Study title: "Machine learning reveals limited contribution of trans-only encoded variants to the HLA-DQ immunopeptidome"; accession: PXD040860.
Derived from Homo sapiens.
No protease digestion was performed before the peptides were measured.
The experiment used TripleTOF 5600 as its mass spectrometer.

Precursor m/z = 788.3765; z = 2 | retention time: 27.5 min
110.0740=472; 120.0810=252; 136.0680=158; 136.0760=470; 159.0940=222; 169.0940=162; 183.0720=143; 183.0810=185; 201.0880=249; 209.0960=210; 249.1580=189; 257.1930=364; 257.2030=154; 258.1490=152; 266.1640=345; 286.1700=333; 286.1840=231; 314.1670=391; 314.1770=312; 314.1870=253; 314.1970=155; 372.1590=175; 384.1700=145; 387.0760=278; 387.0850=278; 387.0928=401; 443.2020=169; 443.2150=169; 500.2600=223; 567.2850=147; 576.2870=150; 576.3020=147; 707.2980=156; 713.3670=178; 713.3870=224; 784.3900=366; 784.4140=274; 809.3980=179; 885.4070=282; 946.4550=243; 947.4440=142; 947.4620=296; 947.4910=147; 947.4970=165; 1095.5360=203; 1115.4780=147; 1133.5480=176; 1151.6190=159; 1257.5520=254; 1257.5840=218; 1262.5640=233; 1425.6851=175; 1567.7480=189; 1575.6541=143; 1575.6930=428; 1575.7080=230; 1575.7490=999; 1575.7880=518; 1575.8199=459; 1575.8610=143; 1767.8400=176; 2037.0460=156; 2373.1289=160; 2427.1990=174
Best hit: (ac)-SALEWYAHKSLGDG - 0.99
Modifications: acetylation on the N-terminus; Formula: C71H102N18O23; Calculated mass: 1574.7365 Da; Backbone bonds with an ion: 7 of 13; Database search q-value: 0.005; Organism: Homo sapiens; Neutral mass: 1574.738 Da; Stretches of unproven order: S1-A2, K9-G14
Fragment matches: 110.07 Imm-H, 136.08 Imm-Y, 159.09 Imm-W, 183.07 b2-H2O, 201.09 b2, 258.15 SLG internal, 286.17 a3, 314.17 b3, 314.18 ALE internal, 443.22 b4, 500.26 ALEW internal, 567.29 y10 2+, 576.30 y6, 713.37 y7, 784.39 y8, 947.46 y9, 1133.55 y10, 1262.56 y11, 1575.75 precursor